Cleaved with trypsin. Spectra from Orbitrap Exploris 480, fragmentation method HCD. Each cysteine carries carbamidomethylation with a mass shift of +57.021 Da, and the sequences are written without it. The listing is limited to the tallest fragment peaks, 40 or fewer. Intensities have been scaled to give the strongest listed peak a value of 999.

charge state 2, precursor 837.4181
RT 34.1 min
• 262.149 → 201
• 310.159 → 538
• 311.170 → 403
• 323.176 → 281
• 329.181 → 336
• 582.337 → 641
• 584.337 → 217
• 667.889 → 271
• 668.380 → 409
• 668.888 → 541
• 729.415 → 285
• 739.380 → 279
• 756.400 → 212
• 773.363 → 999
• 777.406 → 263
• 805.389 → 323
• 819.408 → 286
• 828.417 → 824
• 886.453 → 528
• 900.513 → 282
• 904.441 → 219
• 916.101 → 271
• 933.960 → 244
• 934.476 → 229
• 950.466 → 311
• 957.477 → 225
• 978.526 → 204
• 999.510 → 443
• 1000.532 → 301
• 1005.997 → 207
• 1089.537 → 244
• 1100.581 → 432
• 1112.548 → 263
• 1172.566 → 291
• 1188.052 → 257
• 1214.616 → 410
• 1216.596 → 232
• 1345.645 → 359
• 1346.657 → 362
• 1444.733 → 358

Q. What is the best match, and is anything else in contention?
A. QTVMNTLLGGYFSSR (prob. 0.99)

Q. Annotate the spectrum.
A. y2 262.149, b3-H2O 311.170, b3 329.181, y7 773.363, parent-H2O++ 828.417, y8 886.453, y9 999.510, y10 1100.581, y11 1214.616, y12 1345.645, y12 iso1 1346.657, y13 1444.733

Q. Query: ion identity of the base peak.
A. At m/z 773.363 the ion is y7, which denotes the last 7 residues (GGYFSSR), charge 1+.